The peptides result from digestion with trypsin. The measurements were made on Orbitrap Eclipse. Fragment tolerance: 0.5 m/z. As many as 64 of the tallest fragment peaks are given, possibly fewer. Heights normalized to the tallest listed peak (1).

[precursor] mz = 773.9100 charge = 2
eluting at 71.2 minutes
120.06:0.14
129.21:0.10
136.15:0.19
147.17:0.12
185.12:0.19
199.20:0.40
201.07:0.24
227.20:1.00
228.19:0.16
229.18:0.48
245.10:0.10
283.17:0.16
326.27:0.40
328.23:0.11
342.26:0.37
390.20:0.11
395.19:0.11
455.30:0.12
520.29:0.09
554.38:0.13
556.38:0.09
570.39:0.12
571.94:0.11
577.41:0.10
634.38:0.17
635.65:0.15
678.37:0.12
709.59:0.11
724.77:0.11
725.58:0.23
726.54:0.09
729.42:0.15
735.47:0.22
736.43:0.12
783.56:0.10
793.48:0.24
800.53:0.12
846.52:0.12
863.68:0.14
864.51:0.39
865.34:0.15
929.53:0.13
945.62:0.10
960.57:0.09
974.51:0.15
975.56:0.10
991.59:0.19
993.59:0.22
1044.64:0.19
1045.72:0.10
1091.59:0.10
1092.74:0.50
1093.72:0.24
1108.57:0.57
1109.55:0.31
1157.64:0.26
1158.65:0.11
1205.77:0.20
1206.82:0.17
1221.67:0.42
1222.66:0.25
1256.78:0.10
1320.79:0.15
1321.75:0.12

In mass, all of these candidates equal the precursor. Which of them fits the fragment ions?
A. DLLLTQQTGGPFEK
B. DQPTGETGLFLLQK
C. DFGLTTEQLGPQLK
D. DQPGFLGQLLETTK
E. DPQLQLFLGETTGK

Option: A; peptide: DLLLTQQTGGPFEK. A count of matched b and y ions gives 13 for A, 3 for B, 3 for C, 2 for D and 3 for E.

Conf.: 99%
Marked peaks: 120.06 is immonium F; 129.21 is y1-H2O; 147.17 is y1; 229.18 is b2; 342.26 is b3; 455.30 is b4; 520.29 is y4; 556.38 is b5; 577.41 is y5; 634.38 is y6; 735.47 is y7; 736.43 is y7 isotope; 846.52 is y8-NH3; 974.51 is y9-NH3; 975.56 is y9-NH3 isotope; 991.59 is y9; 1092.74 is y10; 1093.72 is y10 isotope; 1205.77 is y11; 1206.82 is y11 isotope